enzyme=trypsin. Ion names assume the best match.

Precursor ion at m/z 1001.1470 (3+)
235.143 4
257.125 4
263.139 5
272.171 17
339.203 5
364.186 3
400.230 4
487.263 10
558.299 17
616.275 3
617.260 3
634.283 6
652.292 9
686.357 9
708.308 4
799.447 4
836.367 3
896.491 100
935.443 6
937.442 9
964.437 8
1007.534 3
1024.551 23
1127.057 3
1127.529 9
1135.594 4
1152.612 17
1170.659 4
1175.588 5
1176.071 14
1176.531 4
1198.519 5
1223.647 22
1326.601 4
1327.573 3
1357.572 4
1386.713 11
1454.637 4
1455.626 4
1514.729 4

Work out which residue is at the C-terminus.
The residue is arginine (R).

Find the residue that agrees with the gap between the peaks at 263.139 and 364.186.
They sit 101.047 apart, and that matches threonine (T) (residue mass 101.048).

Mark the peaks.
896.491: y8, 1024.551: y9, 1223.647: y11, 272.171: y2, 1152.612: y10, 558.299: y5, 1386.713: y12, 487.263: y4, 686.357: y6, 652.292: b6, 634.283: b6-H2O, 263.139: b2, 339.203: QPL internal, 235.143: a2, 400.230: y3, 799.447: y7, 708.308: PPPQC(cam)Q internal, 1135.594: y10-NH3, 257.125: QQ internal, 1007.534: y9-NH3, 364.186: b3

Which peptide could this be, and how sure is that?
#1 YVTSNSPPPQC(cam)QQQYAQQPLQASQPR, 99%

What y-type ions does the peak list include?
y2, y3, y4, y5, y6, y7, y8, y9, y10, y11 and y12.

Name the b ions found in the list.
b2, b3 and b6.

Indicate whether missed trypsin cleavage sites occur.
No, none.